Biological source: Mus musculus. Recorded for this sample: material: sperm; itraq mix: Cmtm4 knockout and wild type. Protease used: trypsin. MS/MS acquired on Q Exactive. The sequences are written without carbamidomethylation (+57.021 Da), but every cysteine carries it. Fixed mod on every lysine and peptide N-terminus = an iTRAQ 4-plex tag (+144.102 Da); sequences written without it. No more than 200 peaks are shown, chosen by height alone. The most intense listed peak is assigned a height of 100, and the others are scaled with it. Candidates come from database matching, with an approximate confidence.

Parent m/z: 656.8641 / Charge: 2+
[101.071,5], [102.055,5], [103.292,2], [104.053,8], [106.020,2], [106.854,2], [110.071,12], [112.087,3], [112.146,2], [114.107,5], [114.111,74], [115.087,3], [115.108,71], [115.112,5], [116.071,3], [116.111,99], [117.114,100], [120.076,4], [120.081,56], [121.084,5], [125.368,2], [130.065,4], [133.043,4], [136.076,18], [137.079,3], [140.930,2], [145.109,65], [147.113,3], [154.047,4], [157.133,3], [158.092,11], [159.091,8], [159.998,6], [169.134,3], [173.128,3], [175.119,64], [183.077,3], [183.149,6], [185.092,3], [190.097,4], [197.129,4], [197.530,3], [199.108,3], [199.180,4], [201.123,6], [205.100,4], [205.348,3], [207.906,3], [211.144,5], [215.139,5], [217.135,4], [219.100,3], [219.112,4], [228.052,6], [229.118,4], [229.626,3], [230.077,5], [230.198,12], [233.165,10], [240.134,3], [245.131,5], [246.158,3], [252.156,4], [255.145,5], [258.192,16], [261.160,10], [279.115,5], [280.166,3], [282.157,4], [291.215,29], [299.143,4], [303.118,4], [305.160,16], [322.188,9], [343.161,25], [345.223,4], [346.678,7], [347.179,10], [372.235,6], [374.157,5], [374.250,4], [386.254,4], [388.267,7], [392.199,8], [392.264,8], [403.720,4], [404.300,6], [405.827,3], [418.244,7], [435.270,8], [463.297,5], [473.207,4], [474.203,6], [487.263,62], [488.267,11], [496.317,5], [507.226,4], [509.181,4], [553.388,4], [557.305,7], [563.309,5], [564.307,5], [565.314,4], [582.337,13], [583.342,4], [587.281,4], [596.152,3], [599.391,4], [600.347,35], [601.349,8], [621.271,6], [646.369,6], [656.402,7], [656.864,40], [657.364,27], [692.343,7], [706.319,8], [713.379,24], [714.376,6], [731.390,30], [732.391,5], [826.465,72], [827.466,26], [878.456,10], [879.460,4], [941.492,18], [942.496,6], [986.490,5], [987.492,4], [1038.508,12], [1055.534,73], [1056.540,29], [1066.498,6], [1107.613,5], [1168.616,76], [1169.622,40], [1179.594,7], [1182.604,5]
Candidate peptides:
- INDIMFLFR (confidence 0.99)
PTMs: only the fixed ones; Molecular formula: C59[13C]3H97N14[15N]O14S; Backbone bonds with an ion: 8 of 8; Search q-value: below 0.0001; Protein match: WD repeat-containing protein 64 (Wdr64, Q9D565); Position in protein: 703-711; Neutral mass: 1311.714 Da
Ions assigned:
104.053 → M immonium
112.087 → R-NH3 immonium
114.107 → reporter
114.111 → reporter
115.108 → reporter
115.112 → reporter
116.111 → reporter
117.114 → reporter
120.081 → F immonium
121.084 → F immonium iso1
145.109 → whole tag
158.092 → y1-NH3
175.119 → y1
201.123 → int. DI-CO
217.135 → int. IM-CO
229.118 → int. DI
230.077 → int. ND
230.198 → a1
233.165 → int. FL-CO
245.131 → int. IM
258.192 → b1
261.160 → int. FL
279.115 → int. MF
305.160 → y2-NH3
322.188 → y2
343.161 → int. NDI
372.235 → b2
392.199 → int. IMF
418.244 → y3-NH3
435.270 → y3
474.203 → int. NDIM
487.263 → b3
488.267 → b3 iso1
507.226 → int. DIMF
582.337 → y4
583.342 → y4 iso1
600.347 → b4
601.349 → b4 iso1
656.864 → p++
657.364 → p++ iso1
713.379 → y5
714.376 → y5 iso1
731.390 → b5
732.391 → b5 iso1
826.465 → y6
827.466 → y6 iso1
878.456 → b6
879.460 → b6 iso1
941.492 → y7
942.496 → y7 iso1
1038.508 → y8-NH3
1055.534 → y8
1056.540 → y8 iso1